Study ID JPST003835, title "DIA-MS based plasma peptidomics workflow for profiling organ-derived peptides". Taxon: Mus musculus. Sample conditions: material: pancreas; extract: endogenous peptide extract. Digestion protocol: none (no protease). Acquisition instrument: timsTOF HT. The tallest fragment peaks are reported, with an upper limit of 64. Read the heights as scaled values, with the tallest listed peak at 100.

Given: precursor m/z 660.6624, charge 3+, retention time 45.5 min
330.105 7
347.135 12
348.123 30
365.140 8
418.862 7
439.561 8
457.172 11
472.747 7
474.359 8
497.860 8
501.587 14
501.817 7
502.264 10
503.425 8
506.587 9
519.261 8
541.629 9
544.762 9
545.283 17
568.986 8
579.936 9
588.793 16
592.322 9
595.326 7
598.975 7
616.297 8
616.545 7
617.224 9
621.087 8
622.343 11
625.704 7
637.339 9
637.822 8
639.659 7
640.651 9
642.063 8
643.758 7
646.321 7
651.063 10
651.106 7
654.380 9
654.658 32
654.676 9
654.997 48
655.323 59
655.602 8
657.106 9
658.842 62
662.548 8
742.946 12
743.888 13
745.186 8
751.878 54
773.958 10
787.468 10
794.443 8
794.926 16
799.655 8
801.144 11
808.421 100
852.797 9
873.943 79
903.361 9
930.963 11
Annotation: 545.28 (b9²⁺), 658.84 (b11²⁺ +VQ), 751.88 (b12²⁺ +W), 808.42 (b13²⁺ +L), 873.94 (b14²⁺ +M), 930.96 (b15²⁺ +N), 347.14 (y3-H2O), 348.12 (y3-NH3), 654.66 (p-H2O³⁺), 655.00 (p-NH3³⁺)
Suggested sequence: LDSRRAQDFVQWLMNT
Assignment confidence: 90%
Mods: none
Elemental formula: C86H134N26O26S
Monoisotopic mass: 1978.9683 Da
Precursor mass error: -1.5 ppm
Matched intensity: 46%
Source protein: Pro-glucagon (Gcg, P55095)
Residues: 66-81
Taxon: Mus musculus